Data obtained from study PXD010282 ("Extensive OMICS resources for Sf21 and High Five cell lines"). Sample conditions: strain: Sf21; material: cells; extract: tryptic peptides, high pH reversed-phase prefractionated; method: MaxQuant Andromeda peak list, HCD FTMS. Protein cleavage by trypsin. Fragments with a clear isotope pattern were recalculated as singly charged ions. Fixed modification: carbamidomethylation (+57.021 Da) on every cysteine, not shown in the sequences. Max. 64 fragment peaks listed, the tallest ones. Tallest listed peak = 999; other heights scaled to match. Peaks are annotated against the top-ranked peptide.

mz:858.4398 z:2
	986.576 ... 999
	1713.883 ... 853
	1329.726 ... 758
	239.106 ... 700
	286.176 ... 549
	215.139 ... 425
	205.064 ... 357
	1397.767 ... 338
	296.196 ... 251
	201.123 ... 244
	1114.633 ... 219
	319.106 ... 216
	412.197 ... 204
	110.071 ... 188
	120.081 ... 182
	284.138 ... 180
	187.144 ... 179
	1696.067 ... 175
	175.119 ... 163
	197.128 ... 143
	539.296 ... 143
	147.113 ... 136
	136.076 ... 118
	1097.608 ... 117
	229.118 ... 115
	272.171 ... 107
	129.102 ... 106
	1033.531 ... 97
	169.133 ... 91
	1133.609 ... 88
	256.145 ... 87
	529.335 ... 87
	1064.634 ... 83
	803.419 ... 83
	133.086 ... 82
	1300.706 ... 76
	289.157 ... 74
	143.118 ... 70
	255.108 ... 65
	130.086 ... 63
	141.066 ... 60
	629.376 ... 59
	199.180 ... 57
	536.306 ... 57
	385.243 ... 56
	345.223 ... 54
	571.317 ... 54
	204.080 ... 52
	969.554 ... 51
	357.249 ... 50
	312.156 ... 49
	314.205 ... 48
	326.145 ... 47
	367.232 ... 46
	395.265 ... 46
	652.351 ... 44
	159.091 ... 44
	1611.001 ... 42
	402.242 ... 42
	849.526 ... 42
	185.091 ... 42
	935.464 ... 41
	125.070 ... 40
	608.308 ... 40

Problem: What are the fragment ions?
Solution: y1 (175.119), y2 (289.157), y3 (402.242), y5 (629.376), y8 (986.576), y9 (1114.633), y10 (1300.706), y11 (1397.767), b2 (205.064), b3 (319.106), y8-NH3 (969.554), y9-NH3 (1097.608), b2-CH4SO (141.066), b3-CH4SO (255.108), int PWQ (412.197), F immonium (120.081), W immonium (159.091)

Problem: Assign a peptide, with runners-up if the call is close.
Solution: M(ox)GNPWQPFLNLLNR 0.99

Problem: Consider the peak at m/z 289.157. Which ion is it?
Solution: The ion at m/z 289.157 is y2, corresponding to the last 2 residues (NR), charge 1+.